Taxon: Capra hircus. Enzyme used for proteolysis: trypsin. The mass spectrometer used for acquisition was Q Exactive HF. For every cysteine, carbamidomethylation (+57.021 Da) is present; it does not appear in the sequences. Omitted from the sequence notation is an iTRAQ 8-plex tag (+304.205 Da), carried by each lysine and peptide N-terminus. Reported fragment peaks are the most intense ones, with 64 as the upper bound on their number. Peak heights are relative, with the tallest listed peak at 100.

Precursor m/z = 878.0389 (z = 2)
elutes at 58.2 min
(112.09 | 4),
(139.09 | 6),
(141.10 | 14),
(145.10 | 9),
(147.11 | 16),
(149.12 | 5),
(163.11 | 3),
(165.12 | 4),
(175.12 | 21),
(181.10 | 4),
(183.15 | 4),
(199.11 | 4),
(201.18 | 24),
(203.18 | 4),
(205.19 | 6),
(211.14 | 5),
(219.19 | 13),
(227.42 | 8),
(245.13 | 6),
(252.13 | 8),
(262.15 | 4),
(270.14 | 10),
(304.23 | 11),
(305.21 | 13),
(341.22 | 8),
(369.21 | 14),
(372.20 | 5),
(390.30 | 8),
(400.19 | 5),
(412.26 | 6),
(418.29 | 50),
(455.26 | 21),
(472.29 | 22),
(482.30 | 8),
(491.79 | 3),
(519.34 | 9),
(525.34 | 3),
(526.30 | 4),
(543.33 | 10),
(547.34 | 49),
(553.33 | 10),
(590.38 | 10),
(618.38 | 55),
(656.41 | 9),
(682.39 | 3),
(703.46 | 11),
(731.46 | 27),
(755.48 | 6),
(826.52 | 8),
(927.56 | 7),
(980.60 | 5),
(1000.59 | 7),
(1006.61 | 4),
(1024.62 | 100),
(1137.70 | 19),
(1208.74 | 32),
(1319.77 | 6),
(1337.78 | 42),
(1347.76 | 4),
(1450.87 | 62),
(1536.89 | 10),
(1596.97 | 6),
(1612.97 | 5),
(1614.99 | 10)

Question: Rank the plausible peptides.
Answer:
1. LEALPTAVLAPLSR (firm, 99%)

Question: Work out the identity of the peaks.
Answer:
imm R-NH3 112.09
y1 175.12
internal PT-H2O 181.10
internal LP-CO 183.15
internal PT 199.11
internal LP 211.14
y2-NH3 245.13
internal PTA-H2O 252.13
y2 262.15
internal PTA 270.14
intact tag 305.21
internal PTAV 369.21
a1 390.30
b1 418.29
y4-NH3 455.26
y4 472.29
internal PTAVL 482.30
a2 519.34
y5-NH3 526.30
y5 543.33
b2 547.34
internal PTAVLA 553.33
a3 590.38
b3 618.38
y6 656.41
b4 731.46
y7 755.48
y8 826.52
y9 927.56
b7 1000.59
y10-H2O 1006.61
y10 1024.62
y11 1137.70
y12 1208.74
y13-H2O 1319.77
y13 1337.78

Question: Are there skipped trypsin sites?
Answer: No.

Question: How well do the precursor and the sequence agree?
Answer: m/z (calc) = 878.0377; error = +1.4 ppm.

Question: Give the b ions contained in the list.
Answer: b1, b2, b3, b4 and b7.